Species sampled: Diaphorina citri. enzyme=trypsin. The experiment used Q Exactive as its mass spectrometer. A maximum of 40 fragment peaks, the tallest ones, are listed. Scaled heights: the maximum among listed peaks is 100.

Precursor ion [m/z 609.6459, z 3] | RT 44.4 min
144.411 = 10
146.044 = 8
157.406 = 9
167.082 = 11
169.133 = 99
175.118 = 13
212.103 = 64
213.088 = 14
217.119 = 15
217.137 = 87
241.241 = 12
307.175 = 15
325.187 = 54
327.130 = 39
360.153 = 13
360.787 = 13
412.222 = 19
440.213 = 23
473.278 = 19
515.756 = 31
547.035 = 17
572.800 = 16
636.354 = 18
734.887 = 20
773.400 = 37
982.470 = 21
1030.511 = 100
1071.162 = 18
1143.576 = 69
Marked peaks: 175.12 [y1], 212.10 [internal PN], 213.09 [internal DP], 217.14 [a2], 325.19 [internal PNI], 327.13 [internal DPN], 360.15 [b3], 440.21 [internal DPNI], 473.28 [y4], 515.76 [y9(2+)], 636.35 [y5], 773.40 [y6], 1030.51 [y9], 1143.58 [y10]
Rank 1: IMDPNIIGAEHYNIAR
Assignment confidence: 90%
Chemical formula: C80H127N23O24S
Precursor mass error: +0.7 ppm
Explained intensity: 66%
Protein match: ATP synthase subunit beta (LOC103512041, A0A3Q0J398)
Protein's organism: Diaphorina citri
Measured neutral mass: 1825.916 Da
Order not shown by the fragments: I1-D3, P4-I6, G8-E10, N13-A15